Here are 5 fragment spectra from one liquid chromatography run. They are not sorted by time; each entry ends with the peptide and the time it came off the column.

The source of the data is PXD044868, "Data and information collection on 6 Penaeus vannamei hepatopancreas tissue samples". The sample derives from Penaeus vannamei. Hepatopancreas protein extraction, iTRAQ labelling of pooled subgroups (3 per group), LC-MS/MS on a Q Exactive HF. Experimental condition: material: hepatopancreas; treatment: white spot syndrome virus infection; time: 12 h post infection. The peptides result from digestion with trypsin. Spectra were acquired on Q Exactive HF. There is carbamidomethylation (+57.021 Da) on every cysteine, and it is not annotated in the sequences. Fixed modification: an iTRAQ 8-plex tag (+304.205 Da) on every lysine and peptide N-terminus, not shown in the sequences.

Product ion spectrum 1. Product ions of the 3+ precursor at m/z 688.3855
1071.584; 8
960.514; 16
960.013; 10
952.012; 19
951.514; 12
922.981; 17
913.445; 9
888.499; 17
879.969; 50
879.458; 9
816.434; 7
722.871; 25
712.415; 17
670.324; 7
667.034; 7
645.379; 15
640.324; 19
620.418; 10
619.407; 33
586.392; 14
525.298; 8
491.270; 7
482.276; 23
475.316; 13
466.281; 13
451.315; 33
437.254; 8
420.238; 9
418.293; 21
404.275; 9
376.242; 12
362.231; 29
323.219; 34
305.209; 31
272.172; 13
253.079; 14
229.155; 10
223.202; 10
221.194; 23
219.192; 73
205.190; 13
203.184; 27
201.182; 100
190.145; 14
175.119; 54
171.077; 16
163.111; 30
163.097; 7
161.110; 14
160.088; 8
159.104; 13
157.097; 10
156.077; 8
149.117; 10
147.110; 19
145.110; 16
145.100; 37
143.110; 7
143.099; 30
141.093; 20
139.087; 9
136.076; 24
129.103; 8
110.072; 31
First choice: GYDTTAFIRDPAK
Posterior probability: 98%
Peaks accounted for: y1 = 451.315, y3 = 619.407, y10²⁺ = 712.415, b1 = 362.231, b2 = 525.298, b3 = 640.324, b6 = 913.445, b10²⁺ = 722.871, y5-NH3²⁺ = 437.254, immonium Y = 136.076
Retention time: 35.6 min

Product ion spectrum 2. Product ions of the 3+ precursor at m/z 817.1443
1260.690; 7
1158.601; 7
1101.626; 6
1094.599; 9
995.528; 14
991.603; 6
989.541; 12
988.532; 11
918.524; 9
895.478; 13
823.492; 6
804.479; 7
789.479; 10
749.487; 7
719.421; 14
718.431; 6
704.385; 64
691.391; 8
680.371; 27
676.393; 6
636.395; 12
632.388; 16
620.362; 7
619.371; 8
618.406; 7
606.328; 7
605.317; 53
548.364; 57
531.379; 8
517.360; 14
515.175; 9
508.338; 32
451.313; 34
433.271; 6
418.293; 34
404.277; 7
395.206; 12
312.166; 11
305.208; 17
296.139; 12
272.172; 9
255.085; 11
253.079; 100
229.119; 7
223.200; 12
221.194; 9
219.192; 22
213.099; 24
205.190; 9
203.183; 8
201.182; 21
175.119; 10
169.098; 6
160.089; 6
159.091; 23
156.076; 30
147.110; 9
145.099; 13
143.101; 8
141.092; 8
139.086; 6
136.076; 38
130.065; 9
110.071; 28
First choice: IVTAN(deam)NLDNVVEIIQGK
Posterior probability: 90%
Other candidates: IVTANN(deam)LDNVVEIIQGK (confidence 5%)
Too few site-determining ions to place the modification firmly.
Peaks accounted for under the best match: y1 = 451.313, y2 = 508.338, y3 = 636.395, y4 = 749.487, y6 = 991.603, b1 = 418.293, b2 = 517.360, b3 = 618.406, b5 = 804.479, b6 = 918.524, b9 = 1260.690, y3-NH3 = 619.371
Retention time: 55.2 min

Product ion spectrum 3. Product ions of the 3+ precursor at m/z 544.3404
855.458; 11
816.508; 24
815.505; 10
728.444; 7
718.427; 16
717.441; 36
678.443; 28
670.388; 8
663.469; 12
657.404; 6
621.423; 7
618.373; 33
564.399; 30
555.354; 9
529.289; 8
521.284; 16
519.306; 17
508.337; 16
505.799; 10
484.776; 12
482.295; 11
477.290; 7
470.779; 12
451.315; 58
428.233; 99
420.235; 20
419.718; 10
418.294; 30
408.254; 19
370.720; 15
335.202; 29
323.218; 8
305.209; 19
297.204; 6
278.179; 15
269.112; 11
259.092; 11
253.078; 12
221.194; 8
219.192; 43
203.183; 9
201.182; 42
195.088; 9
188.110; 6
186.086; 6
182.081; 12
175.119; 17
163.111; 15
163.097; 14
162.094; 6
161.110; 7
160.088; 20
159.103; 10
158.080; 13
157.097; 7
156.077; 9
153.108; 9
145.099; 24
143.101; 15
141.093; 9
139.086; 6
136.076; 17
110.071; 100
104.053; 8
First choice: IHNADIVLK
Posterior probability: 98%
Peaks accounted for: y1 = 451.315, y2 = 564.399, y3 = 663.469, b1 = 418.294, b2 = 555.354, b2²⁺ = 278.179, b3²⁺ = 335.202, b4²⁺ = 370.720, b5 = 855.458, b5²⁺ = 428.233, b6²⁺ = 484.776, b5-NH3²⁺ = 419.718, immonium H = 110.071, intact tag = 305.209
Likely also present: DVVVVHGLGK [z=3] - y2 = 508.337, b2 = 519.306, b3 = 618.373, y3 = 621.423, y4 = 678.443, b4 = 717.441, y5 = 815.505, b5 = 816.508
Retention time: 33.0 min

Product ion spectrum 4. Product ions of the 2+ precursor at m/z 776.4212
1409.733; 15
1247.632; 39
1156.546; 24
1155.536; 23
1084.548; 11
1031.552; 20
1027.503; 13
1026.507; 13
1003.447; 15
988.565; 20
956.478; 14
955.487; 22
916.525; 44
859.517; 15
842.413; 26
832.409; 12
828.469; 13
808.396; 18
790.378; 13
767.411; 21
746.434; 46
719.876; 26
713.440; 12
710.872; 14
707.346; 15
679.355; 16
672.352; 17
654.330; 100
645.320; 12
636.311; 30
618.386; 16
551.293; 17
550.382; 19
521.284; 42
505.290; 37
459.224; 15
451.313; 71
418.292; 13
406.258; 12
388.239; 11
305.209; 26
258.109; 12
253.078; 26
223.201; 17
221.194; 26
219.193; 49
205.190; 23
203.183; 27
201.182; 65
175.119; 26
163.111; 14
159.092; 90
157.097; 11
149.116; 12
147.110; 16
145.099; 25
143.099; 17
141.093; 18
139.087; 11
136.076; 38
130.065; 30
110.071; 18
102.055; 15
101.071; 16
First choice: TDDGRPFVDLI
Posterior probability: 99%
Peaks accounted for: y8 = 916.525, y9 = 1031.552, b1 = 406.258, b2 = 521.284, b3 = 636.311, b9²⁺ = 654.330, b10²⁺ = 710.872, b5-NH3 = 832.409, b9-H2O²⁺ = 645.320, prec-H2O²⁺ = 767.411, int(PFVD) = 459.224
Retention time: 50.9 min

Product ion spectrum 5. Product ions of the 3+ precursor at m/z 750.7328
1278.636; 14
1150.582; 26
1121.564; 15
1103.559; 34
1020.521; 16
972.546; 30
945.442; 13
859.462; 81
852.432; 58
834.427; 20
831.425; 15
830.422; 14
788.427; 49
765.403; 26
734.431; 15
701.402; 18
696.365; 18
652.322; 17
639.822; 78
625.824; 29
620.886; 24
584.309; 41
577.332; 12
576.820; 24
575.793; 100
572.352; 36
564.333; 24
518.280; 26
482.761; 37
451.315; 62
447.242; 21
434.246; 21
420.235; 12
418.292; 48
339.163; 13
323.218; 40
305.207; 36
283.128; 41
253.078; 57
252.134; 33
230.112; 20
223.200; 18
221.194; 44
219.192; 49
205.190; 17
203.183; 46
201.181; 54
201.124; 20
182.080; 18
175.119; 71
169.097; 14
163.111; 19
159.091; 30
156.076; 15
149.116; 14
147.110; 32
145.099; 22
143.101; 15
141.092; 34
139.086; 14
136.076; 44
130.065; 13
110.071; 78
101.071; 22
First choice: REAMTAADQLASEGINLR
Posterior probability: 99%
Peaks accounted for: y1 = 175.119, y5 = 572.352, y6 = 701.402, y7 = 788.427, y8 = 859.462, y9 = 972.546, b5²⁺ = 447.242, b6²⁺ = 482.761, b7²⁺ = 518.280, b8 = 1150.582, b8²⁺ = 575.793, b9 = 1278.636, b9²⁺ = 639.822, b10²⁺ = 696.365, immonium Q = 101.071
Retention time: 45.7 min